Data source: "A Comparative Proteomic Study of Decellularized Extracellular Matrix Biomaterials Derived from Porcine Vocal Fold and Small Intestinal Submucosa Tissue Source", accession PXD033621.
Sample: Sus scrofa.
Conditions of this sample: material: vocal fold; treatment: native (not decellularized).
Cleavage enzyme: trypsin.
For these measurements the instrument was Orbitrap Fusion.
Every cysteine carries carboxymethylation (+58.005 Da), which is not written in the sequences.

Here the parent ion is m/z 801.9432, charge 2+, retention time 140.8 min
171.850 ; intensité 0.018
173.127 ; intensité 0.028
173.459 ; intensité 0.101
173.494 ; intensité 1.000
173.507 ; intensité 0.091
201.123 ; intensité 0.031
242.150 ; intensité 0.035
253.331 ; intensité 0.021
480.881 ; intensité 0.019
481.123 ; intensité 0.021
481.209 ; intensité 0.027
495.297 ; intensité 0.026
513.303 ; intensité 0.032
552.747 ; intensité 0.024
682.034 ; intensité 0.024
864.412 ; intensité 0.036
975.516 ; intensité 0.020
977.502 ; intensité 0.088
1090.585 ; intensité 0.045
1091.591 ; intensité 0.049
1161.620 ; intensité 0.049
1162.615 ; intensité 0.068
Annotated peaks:
864.412  y7
977.502  y8
1090.585  y9
1161.620  y10
201.123  b2
513.303  b5
495.297  b5-H2O
173.127  a2
1091.591  y9 isotope
1162.615  y10 isotope
Best match: SLLQAILQTEDMLK
Chance of being right: 0.90
Also possible: -
Mods: none; Formula: C70H123N17O23S; Calculated mass: 1601.8698 Da; Error: +1.2 ppm; Matched intensity: 24%; Backbone bonds with an ion: 5 of 13; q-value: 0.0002; Observed mass: 1601.872 Da